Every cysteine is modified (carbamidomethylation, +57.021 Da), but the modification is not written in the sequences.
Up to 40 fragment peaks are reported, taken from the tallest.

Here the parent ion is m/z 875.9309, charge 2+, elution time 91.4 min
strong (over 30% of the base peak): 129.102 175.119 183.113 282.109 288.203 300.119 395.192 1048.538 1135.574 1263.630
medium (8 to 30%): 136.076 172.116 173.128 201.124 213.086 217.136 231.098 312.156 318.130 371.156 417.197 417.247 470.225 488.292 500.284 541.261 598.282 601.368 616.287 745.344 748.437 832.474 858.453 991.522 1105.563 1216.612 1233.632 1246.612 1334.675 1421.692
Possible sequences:
#1 VTESAQSGNEFLAELR (prob. 0.99)
PTMs: none
Calculated monoisotopic mass: 1749.8533 Da
Mass error: -3.5 ppm
Bonds covered: 12 of 15
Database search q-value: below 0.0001
Protein: Uncharacterized protein (NEMVEDRAFT_v1g242829, A7S4P3)
Position in protein: 219-234
Neutral mass: 1749.847 Da
Residues whose order the peaks leave open: V1-T2, N9-E10, L12-A13
Annotation: 173.13: a2, 175.12: y1, 183.11: b2-H2O, 201.12: b2, 213.09: int(TE-H2O), 231.10: int(TE), 288.20: y2, 300.12: int(TES-H2O), 312.16: b3-H2O, 318.13: int(TES), 417.20: b4, 417.25: y3, 470.23: b5-H2O, 598.28: b6-H2O, 601.37: y5, 616.29: b6, 748.44: y6, 991.52: y8, 1048.54: y9, 1135.57: y10, 1246.61: y11-NH3, 1263.63: y11, 1334.68: y12, 1421.69: y13

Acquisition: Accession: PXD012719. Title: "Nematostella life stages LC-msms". The sample derives from Nematostella vectensis. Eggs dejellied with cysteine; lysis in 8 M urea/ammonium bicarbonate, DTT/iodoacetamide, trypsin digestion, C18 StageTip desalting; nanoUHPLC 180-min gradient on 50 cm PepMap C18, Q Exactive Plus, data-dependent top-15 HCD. The peptides come from proteins digested with trypsin. Which fragmentation method? HCD.